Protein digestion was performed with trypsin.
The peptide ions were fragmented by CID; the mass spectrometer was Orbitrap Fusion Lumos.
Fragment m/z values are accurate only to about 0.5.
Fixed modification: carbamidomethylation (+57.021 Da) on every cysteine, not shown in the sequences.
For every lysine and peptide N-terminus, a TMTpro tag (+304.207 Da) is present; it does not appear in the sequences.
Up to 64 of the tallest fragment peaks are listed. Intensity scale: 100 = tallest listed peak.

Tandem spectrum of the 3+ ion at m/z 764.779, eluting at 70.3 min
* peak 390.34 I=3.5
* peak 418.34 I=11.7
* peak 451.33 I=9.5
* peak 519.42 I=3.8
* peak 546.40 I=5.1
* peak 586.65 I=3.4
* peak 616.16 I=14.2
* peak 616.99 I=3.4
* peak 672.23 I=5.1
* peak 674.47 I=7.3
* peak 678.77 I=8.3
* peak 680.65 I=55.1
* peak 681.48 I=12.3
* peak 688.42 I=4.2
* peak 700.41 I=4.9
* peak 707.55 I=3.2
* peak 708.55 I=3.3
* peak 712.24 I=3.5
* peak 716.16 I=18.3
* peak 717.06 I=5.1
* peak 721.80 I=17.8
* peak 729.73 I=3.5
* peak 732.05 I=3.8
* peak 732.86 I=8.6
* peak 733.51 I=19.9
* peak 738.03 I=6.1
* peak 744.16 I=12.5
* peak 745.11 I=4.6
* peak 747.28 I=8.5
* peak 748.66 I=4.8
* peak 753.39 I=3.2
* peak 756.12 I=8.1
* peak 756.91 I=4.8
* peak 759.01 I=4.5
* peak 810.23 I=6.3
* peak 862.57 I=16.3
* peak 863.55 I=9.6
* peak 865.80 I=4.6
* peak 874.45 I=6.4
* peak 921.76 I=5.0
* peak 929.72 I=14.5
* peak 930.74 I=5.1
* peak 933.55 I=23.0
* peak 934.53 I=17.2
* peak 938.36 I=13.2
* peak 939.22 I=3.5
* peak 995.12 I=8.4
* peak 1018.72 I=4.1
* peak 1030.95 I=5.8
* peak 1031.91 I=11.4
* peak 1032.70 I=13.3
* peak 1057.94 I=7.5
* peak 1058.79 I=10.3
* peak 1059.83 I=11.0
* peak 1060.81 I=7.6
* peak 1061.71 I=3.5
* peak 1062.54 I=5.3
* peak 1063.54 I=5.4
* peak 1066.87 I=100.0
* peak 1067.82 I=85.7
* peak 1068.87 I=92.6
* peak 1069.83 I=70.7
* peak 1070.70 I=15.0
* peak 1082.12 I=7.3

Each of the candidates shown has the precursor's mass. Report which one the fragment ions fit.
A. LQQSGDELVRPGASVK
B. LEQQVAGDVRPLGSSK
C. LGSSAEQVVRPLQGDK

LQQSGDELVRPGASVK (A). The b and y ion matches total 17 for A, 7 for B and 6 for C.

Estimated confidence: 99%
Ions assigned:
* 390.34 = a1+
* 418.34 = b1+
* 451.33 = y1+
* 546.40 = b2+
* 616.16 = y9++
* 674.47 = b3+
* 680.65 = y10++
* 708.55 = y4+
* 716.16 = b10++
* 733.51 = a4+
* 738.03 = y11++
* 810.23 = y13++
* 862.57 = y6+
* 863.55 = y6+ M+1
* 921.76 = b15++
* 933.55 = b6+
* 934.53 = b6+ M+1
* 938.36 = y15++
* 1018.72 = y7+
* 1062.54 = b7+